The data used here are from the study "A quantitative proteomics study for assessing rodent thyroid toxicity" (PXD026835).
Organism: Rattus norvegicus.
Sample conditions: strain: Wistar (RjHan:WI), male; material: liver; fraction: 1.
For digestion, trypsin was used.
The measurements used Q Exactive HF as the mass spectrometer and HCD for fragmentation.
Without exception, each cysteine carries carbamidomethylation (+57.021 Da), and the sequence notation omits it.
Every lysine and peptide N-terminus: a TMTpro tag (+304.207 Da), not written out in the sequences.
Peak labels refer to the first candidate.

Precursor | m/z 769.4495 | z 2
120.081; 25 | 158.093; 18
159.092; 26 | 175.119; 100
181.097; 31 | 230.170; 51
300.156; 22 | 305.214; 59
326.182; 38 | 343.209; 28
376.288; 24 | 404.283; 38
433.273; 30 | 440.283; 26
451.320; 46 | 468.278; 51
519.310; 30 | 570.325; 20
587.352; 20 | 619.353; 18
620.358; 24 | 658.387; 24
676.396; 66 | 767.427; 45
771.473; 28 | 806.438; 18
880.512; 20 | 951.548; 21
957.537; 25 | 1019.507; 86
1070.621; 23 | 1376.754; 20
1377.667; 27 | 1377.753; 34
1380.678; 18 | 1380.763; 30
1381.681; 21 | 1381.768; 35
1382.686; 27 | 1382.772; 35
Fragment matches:
mz,ion
175.119,y1
587.352,y5
658.387,y6
771.473,y7
957.537,y9
1070.621,y10
468.278,b1
767.427,b4
880.512,b5
951.548,b6
158.093,y1-17
570.325,y5-17
440.283,a1
300.156,internal IGE
305.214,whole tag
First choice: YIGEIAPTTLR
P(correct): 99%
Other possibilities: none
Modified residues: only the fixed ones; Elemental formula: C64[13C]7H117N15[15N]2O20; Residues the ladder does not order: G3-E4, P7-L10